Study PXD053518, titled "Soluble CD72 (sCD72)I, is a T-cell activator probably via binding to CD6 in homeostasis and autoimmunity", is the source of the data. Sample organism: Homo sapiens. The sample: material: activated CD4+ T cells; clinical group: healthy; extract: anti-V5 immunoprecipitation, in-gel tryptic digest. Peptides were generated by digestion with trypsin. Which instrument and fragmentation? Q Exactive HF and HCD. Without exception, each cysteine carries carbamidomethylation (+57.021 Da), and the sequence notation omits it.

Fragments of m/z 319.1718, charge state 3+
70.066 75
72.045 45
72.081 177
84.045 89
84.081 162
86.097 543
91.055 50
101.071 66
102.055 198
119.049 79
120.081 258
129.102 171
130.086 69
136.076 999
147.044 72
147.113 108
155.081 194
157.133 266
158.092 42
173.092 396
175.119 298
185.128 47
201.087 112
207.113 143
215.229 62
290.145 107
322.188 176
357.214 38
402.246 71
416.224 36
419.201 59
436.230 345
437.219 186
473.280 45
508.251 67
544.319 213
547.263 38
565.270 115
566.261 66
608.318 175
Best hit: YAISM[Oxidation]ARK
Est. probability: 0.90
Modifications: oxidation on M5; Theoretical neutral mass: 954.4957 Da; Bond coverage: 2 of 7; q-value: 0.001; Protein: Plastin-2 (LCP1, P13796); Location: 585-592; Organism: Homo sapiens; Order not shown by the fragments: Y1-I3, S4-R7
Fragment assignments:
70.066 75 none
72.045 45 none
72.081 177 none
84.045 89 none
84.081 162 imm K-NH3
86.097 543 imm L/I
91.055 50 none
101.071 66 none
102.055 198 none
119.049 79 none
120.081 258 none
129.102 171 y1-H2O
130.086 69 y1-NH3
136.076 999 imm Y
147.044 72 none
147.113 108 y1
155.081 194 none
157.133 266 none
158.092 42 none
173.092 396 none
175.119 298 none
185.128 47 none
201.087 112 none
207.113 143 a2
215.229 62 none
290.145 107 none
322.188 176 none
357.214 38 none
402.246 71 none
416.224 36 none
419.201 59 none
436.230 345 none
437.219 186 none
473.280 45 none
508.251 67 none
544.319 213 y5-CH4SO
547.263 38 none
565.270 115 none
566.261 66 none
608.318 175 y5